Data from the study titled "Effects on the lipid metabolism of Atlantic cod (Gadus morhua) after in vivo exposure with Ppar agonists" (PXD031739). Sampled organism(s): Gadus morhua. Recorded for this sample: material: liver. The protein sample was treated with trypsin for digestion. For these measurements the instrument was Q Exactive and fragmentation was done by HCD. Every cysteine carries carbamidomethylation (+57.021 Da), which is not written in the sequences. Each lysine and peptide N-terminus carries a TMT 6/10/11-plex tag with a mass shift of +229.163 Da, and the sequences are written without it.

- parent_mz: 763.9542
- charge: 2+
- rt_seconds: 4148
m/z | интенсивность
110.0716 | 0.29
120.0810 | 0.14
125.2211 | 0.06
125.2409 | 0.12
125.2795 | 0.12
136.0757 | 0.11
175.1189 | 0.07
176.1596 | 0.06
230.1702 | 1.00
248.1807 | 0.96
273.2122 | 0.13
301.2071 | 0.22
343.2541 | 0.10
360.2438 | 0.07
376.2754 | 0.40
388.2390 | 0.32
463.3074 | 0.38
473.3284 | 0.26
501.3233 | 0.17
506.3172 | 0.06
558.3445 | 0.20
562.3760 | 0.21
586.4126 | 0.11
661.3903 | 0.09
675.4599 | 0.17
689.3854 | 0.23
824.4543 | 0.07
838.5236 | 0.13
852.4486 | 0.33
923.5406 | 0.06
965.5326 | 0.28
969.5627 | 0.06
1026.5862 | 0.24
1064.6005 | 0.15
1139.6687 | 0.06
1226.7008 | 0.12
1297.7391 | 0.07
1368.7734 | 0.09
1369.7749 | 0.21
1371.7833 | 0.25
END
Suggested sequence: ASIGMYLVSK (99%)
Modifications: only the fixed ones | Mass error: -0.3 ppm | Matched intensity: 66% | Bond coverage: 9 of 9 | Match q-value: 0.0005 | Organism: Gadus morhua | Precursor neutral mass: 1525.894 Da | Residues the ladder does not order: none
Peak annotations: 230.1702 is tag ion; 376.2754 is y1; 463.3074 is y2; 852.4486 is b6; 388.2390 is b2; 965.5326 is b7; 473.3284 is a3; 1026.5862 is y7; 689.3854 is b5; 301.2071 is b1; 562.3760 is y3; 558.3445 is b4; 675.4599 is y4; 501.3233 is b3; 1064.6005 is b8; 838.5236 is y5; 273.2122 is a1; 1226.7008 is y9; 136.0757 is imm. Y; 661.3903 is a5; 360.2438 is a2; 824.4543 is a6; 969.5627 is y6; 1139.6687 is y8